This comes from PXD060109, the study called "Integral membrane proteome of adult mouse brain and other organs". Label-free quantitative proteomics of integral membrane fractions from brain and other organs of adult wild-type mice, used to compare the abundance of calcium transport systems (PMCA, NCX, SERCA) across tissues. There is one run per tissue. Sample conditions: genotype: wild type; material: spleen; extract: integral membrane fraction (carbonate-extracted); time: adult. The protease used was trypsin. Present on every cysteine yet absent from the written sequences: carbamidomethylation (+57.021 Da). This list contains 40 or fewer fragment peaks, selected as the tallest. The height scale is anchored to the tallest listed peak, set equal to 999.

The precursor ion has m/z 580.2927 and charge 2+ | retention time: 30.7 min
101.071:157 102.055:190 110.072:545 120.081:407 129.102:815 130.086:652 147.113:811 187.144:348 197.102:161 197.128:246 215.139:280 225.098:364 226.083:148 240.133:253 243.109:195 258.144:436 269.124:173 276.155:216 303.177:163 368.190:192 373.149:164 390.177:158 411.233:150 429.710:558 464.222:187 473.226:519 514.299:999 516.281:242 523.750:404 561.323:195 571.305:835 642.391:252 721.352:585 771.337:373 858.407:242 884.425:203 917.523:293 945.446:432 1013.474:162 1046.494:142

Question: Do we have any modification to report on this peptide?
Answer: No, nothing to report.

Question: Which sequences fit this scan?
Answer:
1. LTSHCTALEK (very strong, 99%)

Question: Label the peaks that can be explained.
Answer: y1-H2O (129.10); y1 (147.11); y1-NH3 (130.09); y6 (721.35); y7^2 (429.71); imm H (110.07); y8^2 (473.23); y2-H2O (258.14); y8 (945.45); y9^2 (523.75); b7 (771.34); internal-SH (225.10); a2 (187.14); b2 (215.14); b2-H2O (197.13); y7 (858.41); y2 (276.16); b8 (884.43); y5 (561.32); imm E (102.06); y8-H2O^2 (464.22); b9 (1013.47); internal-SH-CO (197.10); y9 (1046.49)
Apparently also in the isolation window: QNFQKPGNVK (2+), giving b2 (243.11); b3 (390.18); y5 (514.30); y6 (642.39); y8 (917.52)